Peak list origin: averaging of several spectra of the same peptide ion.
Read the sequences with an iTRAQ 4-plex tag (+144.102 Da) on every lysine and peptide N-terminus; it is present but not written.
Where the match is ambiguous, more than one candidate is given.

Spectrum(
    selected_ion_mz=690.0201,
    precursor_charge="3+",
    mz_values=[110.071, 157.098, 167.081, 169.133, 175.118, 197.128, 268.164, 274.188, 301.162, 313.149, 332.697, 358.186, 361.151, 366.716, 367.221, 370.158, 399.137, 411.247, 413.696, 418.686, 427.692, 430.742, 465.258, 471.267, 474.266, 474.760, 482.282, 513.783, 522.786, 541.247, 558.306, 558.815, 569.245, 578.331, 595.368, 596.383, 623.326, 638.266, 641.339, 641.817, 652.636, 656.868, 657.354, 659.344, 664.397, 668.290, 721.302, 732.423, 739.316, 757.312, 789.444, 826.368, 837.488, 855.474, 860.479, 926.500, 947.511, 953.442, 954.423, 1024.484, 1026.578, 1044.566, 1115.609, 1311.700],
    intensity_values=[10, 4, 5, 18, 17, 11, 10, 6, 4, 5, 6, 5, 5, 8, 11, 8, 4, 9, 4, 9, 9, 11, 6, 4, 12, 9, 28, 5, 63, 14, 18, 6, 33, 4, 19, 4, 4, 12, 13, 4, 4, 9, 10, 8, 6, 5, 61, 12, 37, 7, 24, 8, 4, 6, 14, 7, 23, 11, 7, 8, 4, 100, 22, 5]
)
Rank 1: SS[+79.9663]GLSTPVAPSAGHLAHVR
Match probability: 0.50
Other contenders: S[+79.9663]SGLSTPVAPSAGHLAHVR (0.45)
Protein match: KN motif and ankyrin repeat domain-containing protein 2 (Kank2, Q8BX02)
Protein positions: 173-191
Peak assignments, assuming the first: 175.118 is y1, 274.188 is y2, 411.247 is y3, 482.282 is y4, 595.368 is y5, 732.423 is y6, 366.716 is y6^2, 789.444 is y7, 860.479 is y8, 430.742 is y8^2, 947.511 is y9, 474.266 is y9^2, 1044.566 is y10, 522.786 is y10^2, 1115.609 is y11, 558.306 is y11^2, 1311.700 is y13, 399.137 is b2, 569.245 is b4, 757.312 is b6, 953.442 is b8, 1024.484 is b9, 465.258 is y4-NH3, 578.331 is y5-NH3, 513.783 is y10-H2O^2, 301.162 is b2-H3PO4, 358.186 is b3-H3PO4, 471.267 is b4-H3PO4, 638.266 is b5-H2O, 659.344 is b6-H3PO4, 739.316 is b6-H2O, 855.474 is b8-H3PO4, 926.500 is b9-H3PO4, 541.247 is a4, 657.354 is precursor-H3PO4^3, 169.133 is PV-CO internal, 197.128 is PV internal, 268.164 is PVA internal, 313.149 is PSAG internal, 110.071 is imm(H), 474.760 is y9^2 13C, 558.815 is y11^2 13C

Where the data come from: The sample was obtained from Mus musculus. Fragmentation by HCD.